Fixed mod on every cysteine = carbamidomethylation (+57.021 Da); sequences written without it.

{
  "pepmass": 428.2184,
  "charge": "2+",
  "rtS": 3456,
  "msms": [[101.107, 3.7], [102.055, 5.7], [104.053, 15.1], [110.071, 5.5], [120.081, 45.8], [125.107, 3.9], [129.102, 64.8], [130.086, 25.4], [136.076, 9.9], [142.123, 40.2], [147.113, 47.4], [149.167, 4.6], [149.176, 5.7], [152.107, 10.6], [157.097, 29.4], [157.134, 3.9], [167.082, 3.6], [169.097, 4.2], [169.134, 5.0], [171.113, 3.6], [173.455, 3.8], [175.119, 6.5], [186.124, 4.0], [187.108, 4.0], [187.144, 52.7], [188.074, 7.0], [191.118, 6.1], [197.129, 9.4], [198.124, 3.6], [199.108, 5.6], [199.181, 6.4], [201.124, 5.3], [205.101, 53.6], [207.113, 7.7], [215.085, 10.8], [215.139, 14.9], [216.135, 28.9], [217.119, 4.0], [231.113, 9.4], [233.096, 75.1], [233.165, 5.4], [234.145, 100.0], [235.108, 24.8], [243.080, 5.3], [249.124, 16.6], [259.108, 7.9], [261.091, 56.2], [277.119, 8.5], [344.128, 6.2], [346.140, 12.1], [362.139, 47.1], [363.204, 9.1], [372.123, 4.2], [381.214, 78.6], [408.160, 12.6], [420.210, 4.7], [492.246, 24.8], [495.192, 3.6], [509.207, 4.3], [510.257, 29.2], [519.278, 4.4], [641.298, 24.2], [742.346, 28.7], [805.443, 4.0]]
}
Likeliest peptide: ITMEFSK
Confidence in the match: 0.99
Mods: none
Formula: C38H62N8O12S
Precursor mass error: +1.7 ppm
Species: Fusobacterium nucleatum
Observed mass: 854.422 Da
Peak annotations:
y1+	147.113
y2+	234.145
y3+	381.214
y4+	510.257
y5+	641.298
y6+	742.346
b2+	215.139
y1-H2O+	129.102
y1-NH3+	130.086
y2-H2O+	216.135
y2-NH3+	217.119
y3-H2O+	363.204
y4-H2O+	492.246
b2-H2O+	197.129
a2+	187.144
TM-CO internal	205.101
FS-CO internal	207.113
TM-H2O internal	215.085
TM internal	233.096
FS internal	235.108
ME-H2O internal	243.080
EF-CO internal	249.124
EF-H2O internal	259.108
ME internal	261.091
EF internal	277.119
TME-H2O internal	344.128
TME internal	362.139
MEF internal	408.160
MEFS internal	495.192
TMEF internal	509.207
imm. K	101.107
imm. E	102.055
imm. M	104.053
imm. F	120.081

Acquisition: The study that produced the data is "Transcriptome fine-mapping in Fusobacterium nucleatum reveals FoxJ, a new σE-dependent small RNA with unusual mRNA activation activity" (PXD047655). Sample: Fusobacterium nucleatum subsp. nucleatum ATCC 23726. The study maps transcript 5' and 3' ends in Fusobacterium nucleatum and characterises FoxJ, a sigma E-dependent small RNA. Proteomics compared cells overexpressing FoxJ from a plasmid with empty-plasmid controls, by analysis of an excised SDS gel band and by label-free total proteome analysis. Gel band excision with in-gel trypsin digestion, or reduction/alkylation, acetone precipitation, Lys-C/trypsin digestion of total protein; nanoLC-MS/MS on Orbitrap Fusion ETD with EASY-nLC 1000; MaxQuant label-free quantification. Sample conditions: strain: ATCC 23726; material: cells; genome: NZ_CP028109.1. Protein digestion was performed with trypsin. Spectra from Orbitrap Fusion, fragmentation method HCD.